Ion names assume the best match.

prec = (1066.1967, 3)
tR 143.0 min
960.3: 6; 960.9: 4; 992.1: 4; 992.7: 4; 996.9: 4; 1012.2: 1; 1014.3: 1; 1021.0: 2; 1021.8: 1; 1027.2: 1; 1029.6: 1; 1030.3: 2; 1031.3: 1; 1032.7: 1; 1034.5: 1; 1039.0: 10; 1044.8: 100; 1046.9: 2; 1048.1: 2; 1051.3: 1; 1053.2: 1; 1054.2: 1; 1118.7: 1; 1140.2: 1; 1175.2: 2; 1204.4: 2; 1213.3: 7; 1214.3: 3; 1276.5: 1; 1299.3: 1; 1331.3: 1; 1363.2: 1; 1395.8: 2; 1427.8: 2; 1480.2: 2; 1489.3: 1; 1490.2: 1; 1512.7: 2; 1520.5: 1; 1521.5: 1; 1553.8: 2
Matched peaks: 1213.3: y11, 996.9: y18^2, 960.3: b6, 992.7: b15^2, 1044.8: y19-NH3^2 or y19-H2O^2, 1214.3: y11 13C
Best match: [TMT6plex]-LENNM[Oxidation]LMLPSVRPQDAGTYVC[Carbamidomethyl]TATNR 0.80 or [TMT6plex]-LENNMLM[Oxidation]LPSVRPQDAGTYVC[Carbamidomethyl]TATNR 0.10
Protein match: Basement membrane-specific heparan sulfate proteoglycan core protein (HSPG2, P98160)

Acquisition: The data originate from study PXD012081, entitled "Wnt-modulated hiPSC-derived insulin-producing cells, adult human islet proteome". The sample is from Homo sapiens. Proteolysis was carried out with trypsin. Note that the data were acquired on Orbitrap Fusion with CID fragmentation. The fragment scans are low resolution (about ±0.5 m/z).